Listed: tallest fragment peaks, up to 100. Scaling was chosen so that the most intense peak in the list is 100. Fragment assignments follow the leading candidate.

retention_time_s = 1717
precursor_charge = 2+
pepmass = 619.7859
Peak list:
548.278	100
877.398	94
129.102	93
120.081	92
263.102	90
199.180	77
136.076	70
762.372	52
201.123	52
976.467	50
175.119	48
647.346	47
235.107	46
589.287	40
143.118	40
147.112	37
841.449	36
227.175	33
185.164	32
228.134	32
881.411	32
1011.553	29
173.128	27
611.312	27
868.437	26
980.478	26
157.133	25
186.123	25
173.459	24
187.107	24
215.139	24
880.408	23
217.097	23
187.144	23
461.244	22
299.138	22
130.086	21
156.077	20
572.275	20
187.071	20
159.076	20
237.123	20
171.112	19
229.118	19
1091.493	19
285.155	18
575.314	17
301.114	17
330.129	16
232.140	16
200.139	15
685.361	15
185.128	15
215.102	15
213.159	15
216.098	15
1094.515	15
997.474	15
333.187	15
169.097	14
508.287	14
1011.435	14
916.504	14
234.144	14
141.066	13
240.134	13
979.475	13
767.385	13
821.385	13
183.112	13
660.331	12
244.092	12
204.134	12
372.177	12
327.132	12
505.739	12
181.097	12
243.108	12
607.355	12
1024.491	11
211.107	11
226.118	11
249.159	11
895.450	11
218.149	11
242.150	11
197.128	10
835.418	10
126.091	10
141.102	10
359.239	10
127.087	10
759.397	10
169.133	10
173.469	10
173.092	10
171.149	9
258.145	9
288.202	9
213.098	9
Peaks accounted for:
175.119  y1
232.140  y2
333.187  y3
461.244  y4
548.278  y5
647.346  y6
762.372  y7
877.398  y8
976.467  y9
1091.493  y10
263.102  b2
235.107  a2
330.129  DVD internal
120.081  immonium F
Rank 1: FDVDDVSQTGR
Reliability: 99%
Modified residues: none; Elemental formula: C51H79N15O21; Monoisotopic mass: 1237.5575 Da; Bonds covered: 10 of 10; Neutral mass: 1237.557 Da; Order not fixed by the main ion series: none

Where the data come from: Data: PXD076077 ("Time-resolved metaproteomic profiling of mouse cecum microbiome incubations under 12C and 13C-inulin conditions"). enzyme=trypsin. Fragmentation was carried out by HCD, with Orbitrap Fusion as the instrument.